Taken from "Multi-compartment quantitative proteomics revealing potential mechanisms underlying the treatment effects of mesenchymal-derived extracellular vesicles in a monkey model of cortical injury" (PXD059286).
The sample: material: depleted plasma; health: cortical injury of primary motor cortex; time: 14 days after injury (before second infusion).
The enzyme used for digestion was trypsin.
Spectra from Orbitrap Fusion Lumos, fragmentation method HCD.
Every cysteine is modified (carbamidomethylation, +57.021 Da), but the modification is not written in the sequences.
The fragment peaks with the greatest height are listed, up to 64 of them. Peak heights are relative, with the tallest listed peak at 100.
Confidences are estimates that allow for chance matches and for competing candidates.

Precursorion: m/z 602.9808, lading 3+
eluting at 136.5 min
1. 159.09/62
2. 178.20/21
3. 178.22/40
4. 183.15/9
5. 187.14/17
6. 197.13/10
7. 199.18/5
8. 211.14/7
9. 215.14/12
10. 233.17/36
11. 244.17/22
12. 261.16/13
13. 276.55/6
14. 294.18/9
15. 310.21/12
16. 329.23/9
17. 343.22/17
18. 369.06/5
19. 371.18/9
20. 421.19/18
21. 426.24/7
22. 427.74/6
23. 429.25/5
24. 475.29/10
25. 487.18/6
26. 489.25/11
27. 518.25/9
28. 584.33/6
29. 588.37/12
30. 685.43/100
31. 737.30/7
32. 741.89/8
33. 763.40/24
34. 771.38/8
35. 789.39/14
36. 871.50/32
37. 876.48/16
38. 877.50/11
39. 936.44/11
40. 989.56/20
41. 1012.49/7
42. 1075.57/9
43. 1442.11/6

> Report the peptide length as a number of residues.
15 amino acid residues.

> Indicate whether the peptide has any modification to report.
Yes. Modification(s): oxidation on M8.

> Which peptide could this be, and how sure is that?
FICPLTGM(+15.99)WPINTLK
Match confidence: secure, 99%
Lower-ranked matches: -

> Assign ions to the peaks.
m/z 159.09: immonium W
m/z 183.15: PL-CO internal
m/z 187.14: LT-CO internal
m/z 197.13: LT-H2O internal
m/z 211.14: PL internal
m/z 215.14: LT internal
m/z 233.17: a2
m/z 261.16: b2
m/z 343.22: y6²⁺
m/z 371.18: ICP internal
m/z 421.19: b3
m/z 427.74: y7-NH3²⁺
m/z 475.29: y4
m/z 518.25: b4
m/z 588.37: y5
m/z 685.43: y6
m/z 771.38: b7-H2O
m/z 789.39: b7
m/z 871.50: y7
m/z 936.44: b8
m/z 1075.57: y9

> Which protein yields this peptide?
Beta-2-glycoprotein 1 (APOH, F6UM69), residues 91 to 105 (other genes whose proteins hold it: 1).

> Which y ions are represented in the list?
y4, y5, y6, y7 and y9.

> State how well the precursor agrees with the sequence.
From the calculated m/z, 602.9809, an error of -0.1 ppm follows.

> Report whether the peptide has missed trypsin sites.
Count: 0.